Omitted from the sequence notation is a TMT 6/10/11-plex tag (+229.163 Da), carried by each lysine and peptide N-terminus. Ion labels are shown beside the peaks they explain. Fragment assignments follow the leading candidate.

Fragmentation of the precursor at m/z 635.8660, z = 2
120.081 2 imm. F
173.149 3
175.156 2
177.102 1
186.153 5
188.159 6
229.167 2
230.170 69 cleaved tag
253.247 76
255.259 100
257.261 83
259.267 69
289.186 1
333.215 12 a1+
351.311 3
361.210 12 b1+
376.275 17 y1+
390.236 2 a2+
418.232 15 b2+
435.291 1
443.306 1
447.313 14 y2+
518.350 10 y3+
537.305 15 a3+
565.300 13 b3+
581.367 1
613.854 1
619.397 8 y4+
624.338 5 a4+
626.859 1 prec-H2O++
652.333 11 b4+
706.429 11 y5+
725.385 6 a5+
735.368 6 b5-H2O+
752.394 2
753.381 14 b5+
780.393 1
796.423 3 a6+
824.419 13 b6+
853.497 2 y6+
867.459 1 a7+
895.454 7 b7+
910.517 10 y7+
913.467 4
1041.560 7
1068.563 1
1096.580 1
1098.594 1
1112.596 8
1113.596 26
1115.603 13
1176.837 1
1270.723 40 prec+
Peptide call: MGFSTAAK
Confidence in the match: 99%
Modifications: only the fixed ones; Chemical formula: C51[13C]8H97N11[15N]2O15S; Monoisotopic mass: 1269.7157 Da; Intensity explained: 43%; Backbone bonds with an ion: 7 of 7; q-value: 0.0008; Source protein: Cupin type-1 domain-containing protein (KIW84_024656, A0A9D5BCZ9); Position in protein: 357-364; Protein's organism: Pisum sativum; Cleavage: one end was not made by the enzyme; Order not fixed by the main ion series: none

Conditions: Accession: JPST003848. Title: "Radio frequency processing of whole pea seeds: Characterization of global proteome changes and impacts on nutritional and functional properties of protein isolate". The origin of the sample is Lathyrus oleraceus subsp. oleraceus. Sample conditions: material: seed protein isolate. Digestion protease: trypsin. Analysis was carried out on Q Exactive.